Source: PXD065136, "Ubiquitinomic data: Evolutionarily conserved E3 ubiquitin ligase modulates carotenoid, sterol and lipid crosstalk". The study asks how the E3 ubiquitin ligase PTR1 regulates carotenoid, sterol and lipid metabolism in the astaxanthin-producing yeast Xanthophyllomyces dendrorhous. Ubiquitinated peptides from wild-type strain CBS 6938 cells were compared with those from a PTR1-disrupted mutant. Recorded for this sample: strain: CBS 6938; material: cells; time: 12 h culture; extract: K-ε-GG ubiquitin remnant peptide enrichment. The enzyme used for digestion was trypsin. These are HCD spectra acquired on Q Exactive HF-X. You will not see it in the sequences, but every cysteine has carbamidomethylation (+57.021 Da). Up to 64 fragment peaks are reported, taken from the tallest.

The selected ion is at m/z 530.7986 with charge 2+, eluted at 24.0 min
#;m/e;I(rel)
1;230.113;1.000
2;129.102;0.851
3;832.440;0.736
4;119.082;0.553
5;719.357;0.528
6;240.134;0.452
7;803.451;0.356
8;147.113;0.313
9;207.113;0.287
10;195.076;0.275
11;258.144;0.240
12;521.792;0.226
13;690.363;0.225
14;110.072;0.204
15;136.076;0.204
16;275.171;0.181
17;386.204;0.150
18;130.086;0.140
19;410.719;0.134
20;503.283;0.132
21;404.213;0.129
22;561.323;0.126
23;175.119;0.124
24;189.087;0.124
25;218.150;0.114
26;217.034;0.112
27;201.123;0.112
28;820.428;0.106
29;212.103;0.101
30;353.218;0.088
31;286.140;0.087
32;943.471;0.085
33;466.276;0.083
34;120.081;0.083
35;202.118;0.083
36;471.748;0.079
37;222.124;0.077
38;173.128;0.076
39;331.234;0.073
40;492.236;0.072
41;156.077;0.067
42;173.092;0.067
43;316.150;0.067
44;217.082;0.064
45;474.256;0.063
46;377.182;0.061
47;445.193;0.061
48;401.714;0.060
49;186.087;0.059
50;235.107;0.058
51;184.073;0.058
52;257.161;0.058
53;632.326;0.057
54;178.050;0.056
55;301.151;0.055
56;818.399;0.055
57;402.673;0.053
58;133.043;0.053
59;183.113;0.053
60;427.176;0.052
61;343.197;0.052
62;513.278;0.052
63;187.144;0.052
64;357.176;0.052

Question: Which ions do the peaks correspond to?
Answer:
129.102: y1-H2O
130.086: y1-NH3
147.113: y1
201.123: y2-NH3
218.150: y2
240.134: b2-H2O
258.144: b2
331.234: y3
353.218: b3-H2O
466.276: y8^2
521.792: parent-H2O^2
561.323: y5
690.363: y6
803.451: y7

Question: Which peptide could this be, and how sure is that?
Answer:
* EKIETELAK (confidence 99%)
Looks chimeric with: TQLSEVEQK/2 at m/z 531.28, with b2 230.113, y2 275.171, b3 343.197, y3 404.213, y4 503.283, y5 632.326, y6 719.357, y7 832.440